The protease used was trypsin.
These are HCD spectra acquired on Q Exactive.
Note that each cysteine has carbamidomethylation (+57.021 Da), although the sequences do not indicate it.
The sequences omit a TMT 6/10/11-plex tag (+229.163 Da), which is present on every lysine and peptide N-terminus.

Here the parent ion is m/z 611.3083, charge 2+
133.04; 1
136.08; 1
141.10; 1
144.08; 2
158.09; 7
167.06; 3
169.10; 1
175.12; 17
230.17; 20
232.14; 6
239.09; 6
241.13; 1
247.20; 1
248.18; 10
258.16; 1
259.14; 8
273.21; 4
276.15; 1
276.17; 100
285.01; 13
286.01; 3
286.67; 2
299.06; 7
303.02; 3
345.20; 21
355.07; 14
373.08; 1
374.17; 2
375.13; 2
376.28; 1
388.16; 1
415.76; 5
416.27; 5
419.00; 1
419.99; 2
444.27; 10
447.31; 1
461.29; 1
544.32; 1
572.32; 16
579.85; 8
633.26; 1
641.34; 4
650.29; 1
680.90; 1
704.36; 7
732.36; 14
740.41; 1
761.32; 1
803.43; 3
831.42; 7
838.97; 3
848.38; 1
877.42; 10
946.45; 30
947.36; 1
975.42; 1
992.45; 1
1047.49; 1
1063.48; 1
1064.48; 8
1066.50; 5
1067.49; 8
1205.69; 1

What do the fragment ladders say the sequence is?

A neutral mass of 1220.602 Da follows from the precursor at m/z 611.3083 with charge 2+.

The y series goes from the C-terminus, and its starting value is water plus a proton (19.018):
y1 175.12: +156.10 = R
y2 276.17: +101.05 = T
y? 650.29: +374.12 = a gap, left open
y? 877.42: +227.13 = a gap (could be A + R, or L/I + N, or Q + V, in either order)
Remainder from the last y ion to MH+: 344.19 = D with the terminal +229.16

Starting from a proton (1.007), the b series reads from the N-terminus:
b1 345.20: +344.19 = D with the terminal +229.16
b2 444.27: +99.07 = V
b3 572.32: +128.05 = Q
b4 732.36: +160.04 = C(+57.02)
b5 831.42: +99.06 = V
b6 946.45: +115.03 = D
Mass difference, last b ion to MH+ minus H2O: 257.15 = a gap (could be R + T, in either order)

The matched peptide is DVQCVDTR, calculated mass 1220.602 Da.

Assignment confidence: 99%
Ion assignments: 133.04 is Imm-C(cam); 158.09 is y1-17; 175.12 is y1; 230.17 is intact tag; 258.16 is y2-18; 259.14 is y2-17; 276.17 is y2; 345.20 is b1; 374.17 is y3-17; 375.13 is internal CVD; 388.16 is internal VQC; 416.27 is a2; 444.27 is b2; 572.32 is b3; 633.26 is y5-17; 650.29 is y5; 704.36 is a4; 732.36 is b4; 761.32 is y6-17; 803.43 is a5; 831.42 is b5; 877.42 is y7; 946.45 is b6